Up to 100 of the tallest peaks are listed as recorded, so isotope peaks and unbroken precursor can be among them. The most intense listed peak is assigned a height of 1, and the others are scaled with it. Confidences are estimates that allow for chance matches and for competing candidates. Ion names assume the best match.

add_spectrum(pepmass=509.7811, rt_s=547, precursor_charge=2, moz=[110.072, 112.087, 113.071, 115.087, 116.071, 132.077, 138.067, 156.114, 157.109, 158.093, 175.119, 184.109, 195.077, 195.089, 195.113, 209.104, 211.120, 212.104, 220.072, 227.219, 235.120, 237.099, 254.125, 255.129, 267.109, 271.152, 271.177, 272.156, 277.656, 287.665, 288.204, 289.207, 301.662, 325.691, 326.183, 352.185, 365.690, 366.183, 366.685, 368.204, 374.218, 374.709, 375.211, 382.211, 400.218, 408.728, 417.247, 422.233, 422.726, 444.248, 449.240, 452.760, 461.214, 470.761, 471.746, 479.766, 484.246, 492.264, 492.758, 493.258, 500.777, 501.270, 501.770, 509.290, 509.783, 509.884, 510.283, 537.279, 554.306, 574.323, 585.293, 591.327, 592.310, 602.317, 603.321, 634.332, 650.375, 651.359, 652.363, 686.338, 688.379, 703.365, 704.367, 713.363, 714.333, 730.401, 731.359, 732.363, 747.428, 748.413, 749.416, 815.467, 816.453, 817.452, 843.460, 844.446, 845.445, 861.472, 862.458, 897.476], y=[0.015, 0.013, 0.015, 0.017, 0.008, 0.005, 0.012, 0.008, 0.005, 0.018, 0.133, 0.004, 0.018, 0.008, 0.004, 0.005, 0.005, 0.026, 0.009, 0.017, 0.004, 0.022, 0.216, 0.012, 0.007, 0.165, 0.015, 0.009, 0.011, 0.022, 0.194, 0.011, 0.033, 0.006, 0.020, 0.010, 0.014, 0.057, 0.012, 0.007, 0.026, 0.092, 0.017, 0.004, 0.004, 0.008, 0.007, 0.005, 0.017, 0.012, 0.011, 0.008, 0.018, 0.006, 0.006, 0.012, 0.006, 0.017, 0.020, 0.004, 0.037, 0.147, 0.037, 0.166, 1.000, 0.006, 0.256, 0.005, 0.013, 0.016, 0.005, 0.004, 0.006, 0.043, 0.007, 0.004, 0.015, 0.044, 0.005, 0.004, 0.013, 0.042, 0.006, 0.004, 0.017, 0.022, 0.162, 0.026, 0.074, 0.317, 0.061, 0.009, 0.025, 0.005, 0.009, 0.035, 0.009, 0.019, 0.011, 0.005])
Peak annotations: y1 at 175.12, y2 at 288.20, y3 at 417.25, y4 at 554.31, y4(2+) at 277.66, y5 at 651.36, y5(2+) at 326.18, y6 at 748.41, y6(2+) at 374.71, y7(2+) at 452.76, b2 at 271.15, b3 at 368.20, b5 at 602.32, b5(2+) at 301.66, b6 at 731.36, b6(2+) at 366.18, b7 at 844.45, b7(2+) at 422.73, y1-18 at 157.11, y1-17 at 158.09, y2-17 at 271.18, y3-17 at 400.22, y4-17 at 537.28, y5-17 at 634.33, y6-18 at 730.40, y7-17(2+) at 444.25, b2-17 at 254.13, b5-17 at 585.29, b6-17 at 714.33, a5 at 574.32, a6 at 703.37, a7 at 816.45, precursor-18(2+) at 500.78, precursor-17(2+) at 501.27, precursor(2+) at 509.78, internal PP at 195.11, internal PH at 235.12, internal HE at 267.11, internal PPHE at 461.21, imm H at 110.07, imm R-17 at 112.09, b2-17 M+1 at 255.13, b2 M+1 at 272.16, y2 M+1 at 289.21, b6(2+) M+1 at 366.69, y6(2+) M+1 at 375.21, precursor-17(2+) M+1 at 501.77, precursor(2+) M+1 at 510.28, b5 M+1 at 603.32, y5 M+1 at 652.36, a6 M+1 at 704.37, b6 M+1 at 732.36, y6 M+1 at 749.42, a7 M+1 at 817.45, b7 M+1 at 845.45
Proposed peptide: NRPPHEIR 99%
Modifications: none
Molecular formula: C43H71N17O12
Calculated monoisotopic mass: 1017.5468 Da
Error: +0.8 ppm
Share of listed intensity explained: 83%
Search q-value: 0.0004
Protein's organism: Danio rerio
Measured neutral mass: 1017.548 Da

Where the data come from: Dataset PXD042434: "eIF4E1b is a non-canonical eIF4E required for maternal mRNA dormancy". Sample organism: Danio rerio. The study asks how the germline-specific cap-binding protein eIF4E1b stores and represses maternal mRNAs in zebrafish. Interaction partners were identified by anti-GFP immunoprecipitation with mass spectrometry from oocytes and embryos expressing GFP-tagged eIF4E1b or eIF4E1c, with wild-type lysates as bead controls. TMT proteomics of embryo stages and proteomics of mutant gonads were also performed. The protease used was trypsin. Acquired with HCD fragmentation.